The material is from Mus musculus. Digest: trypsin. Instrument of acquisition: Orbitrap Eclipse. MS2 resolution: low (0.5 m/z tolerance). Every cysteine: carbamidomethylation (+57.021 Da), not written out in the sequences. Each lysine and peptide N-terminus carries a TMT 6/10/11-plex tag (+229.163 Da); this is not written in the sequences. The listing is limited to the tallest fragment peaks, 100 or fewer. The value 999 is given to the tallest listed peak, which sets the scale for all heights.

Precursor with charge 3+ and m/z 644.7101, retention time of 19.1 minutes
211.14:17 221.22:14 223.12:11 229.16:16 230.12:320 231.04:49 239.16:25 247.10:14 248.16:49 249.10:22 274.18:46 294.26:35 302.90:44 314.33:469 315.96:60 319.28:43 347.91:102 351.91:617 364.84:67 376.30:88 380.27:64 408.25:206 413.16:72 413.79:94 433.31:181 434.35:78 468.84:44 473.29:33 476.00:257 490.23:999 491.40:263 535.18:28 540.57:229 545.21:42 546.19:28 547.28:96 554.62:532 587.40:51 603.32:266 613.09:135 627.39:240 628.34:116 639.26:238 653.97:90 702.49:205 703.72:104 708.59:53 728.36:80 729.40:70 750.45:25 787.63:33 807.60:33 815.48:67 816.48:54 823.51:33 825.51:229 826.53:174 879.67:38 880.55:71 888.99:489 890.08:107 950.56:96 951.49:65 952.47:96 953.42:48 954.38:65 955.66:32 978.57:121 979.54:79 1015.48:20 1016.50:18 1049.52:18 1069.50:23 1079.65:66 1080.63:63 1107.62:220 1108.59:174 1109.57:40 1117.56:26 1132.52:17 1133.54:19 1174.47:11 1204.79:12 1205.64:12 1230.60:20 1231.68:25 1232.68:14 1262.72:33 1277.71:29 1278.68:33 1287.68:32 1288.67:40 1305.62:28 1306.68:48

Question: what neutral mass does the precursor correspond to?
1931.108 Da, the result of (m/z minus 1.00728) times 3.

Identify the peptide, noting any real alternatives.
KDLYEPTHGGK
Assignment confidence: 99%

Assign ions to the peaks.
294.26 b1^2+; 314.33 y4^2+; 351.91 b2^2+; 364.84 y5^2+; 376.30 y1; 408.25 b3^2+; 413.16 y6^2+; 433.31 y2; 473.29 y3-17; 490.23 y3; 491.40 y3 M+1; 554.62 b5^2+; 587.40 b1; 603.32 b6^2+; 627.39 y4; 628.34 y4 M+1; 702.49 b2; 728.36 y5; 750.45 b9^2+; 787.63 a3; 815.48 b3; 825.51 y6; 950.56 a4; 978.57 b4; 979.54 b4 M+1; 1107.62 b5; 1108.59 b5 M+1; 1117.56 y8; 1204.79 b6; 1230.60 y9

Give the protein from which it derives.
Bifunctional 3'-phosphoadenosine 5'-phosphosulfate synthase 2 (Papss2, O88428), residues 530 to 540 (shared; other genes: 1).

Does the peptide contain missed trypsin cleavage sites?
1: after K1.

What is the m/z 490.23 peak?
m/z 490.23: y3, the last 3 residues (GGK), charge 1+.